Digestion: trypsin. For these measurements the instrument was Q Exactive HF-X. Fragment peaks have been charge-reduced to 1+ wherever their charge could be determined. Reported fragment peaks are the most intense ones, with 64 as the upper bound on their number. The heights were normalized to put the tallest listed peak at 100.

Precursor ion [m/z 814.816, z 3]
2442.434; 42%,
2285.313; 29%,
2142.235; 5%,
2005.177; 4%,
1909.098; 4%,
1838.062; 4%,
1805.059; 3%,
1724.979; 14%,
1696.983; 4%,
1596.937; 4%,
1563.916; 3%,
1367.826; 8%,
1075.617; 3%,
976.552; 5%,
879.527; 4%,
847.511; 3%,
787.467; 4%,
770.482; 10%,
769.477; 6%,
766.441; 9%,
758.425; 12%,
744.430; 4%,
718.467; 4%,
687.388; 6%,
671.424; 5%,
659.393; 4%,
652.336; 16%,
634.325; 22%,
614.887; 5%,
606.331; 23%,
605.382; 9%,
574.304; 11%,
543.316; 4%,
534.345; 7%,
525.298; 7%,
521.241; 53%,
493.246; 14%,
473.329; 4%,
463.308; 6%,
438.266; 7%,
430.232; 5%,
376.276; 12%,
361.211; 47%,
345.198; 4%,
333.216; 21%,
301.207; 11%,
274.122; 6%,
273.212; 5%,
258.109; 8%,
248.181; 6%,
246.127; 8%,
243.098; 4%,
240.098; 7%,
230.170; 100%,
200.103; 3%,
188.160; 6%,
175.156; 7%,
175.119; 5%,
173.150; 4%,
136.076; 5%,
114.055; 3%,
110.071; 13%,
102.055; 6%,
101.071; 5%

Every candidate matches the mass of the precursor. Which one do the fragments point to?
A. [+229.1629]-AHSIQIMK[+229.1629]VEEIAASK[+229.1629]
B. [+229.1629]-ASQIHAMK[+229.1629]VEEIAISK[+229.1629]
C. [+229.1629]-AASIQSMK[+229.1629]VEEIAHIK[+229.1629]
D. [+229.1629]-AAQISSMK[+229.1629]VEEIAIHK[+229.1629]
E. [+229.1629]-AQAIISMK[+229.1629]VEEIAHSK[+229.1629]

Answer: A

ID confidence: confident
Ion assignments: y1 +K[+229.1629] at 376.276, y2 +S at 463.308, y3 +A at 534.345, y4 +A at 605.382, y5 +I at 718.467, y6 +E at 847.511, y7 +E at 976.552, y8 +V at 1075.617, y10 +MK[+229.1629] at 1563.916, y12 +QI at 1805.059, y14 +SI at 2005.177, y15 +H at 2142.235, b1 +[+229.1629]-A at 301.207, b2 +H at 438.266, b3 +S at 525.298, b5 +IQ at 766.441, b6 +I at 879.527, b8 +MK[+229.1629] at 1367.826, b11 +VEE at 1724.979, b12 +I at 1838.062, b13 +A at 1909.098, a1 at 273.212, a11 at 1696.983, p at 2442.434, imm Q at 101.071, imm E at 102.055, imm H at 110.071, intact tag at 230.170